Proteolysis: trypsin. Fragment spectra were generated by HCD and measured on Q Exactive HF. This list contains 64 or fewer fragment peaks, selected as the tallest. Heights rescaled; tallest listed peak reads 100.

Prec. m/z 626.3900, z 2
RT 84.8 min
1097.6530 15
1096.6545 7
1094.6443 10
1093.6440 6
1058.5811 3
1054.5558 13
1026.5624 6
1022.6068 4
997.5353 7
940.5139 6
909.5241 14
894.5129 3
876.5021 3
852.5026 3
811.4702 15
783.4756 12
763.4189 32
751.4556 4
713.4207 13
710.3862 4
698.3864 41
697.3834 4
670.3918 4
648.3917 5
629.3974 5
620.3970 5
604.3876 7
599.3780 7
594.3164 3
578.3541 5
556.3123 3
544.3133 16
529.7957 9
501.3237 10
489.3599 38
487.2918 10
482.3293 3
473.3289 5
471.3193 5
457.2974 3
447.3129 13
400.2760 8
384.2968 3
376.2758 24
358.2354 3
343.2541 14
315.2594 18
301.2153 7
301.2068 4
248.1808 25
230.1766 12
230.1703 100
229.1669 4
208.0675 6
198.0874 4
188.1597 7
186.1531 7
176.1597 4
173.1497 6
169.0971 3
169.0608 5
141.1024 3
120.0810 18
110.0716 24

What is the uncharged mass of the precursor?
1250.765 Da, the result of (m/z minus 1.00728) times 2.

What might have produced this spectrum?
{"[TMT6plex]-IGTFDLK[TMT6plex]": "99%"}

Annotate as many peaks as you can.
376.2758 -> y1 +K[TMT6plex], 489.3599 -> y2 +L, 604.3876 -> y3 +D, 751.4556 -> y4 +F, 852.5026 -> y5 +T, 909.5241 -> y6 +G, 343.2541 -> b1 +[TMT6plex]-I, 400.2760 -> b2 +G, 501.3237 -> b3 +T, 648.3917 -> b4 +F, 763.4189 -> b5 +D, 876.5021 -> b6 +L, 315.2594 -> a1, 473.3289 -> a3, 620.3970 -> a4, 120.0810 -> immonium F, 230.1703 -> cleaved tag

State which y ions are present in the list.
y1, y2, y3, y4, y5 and y6.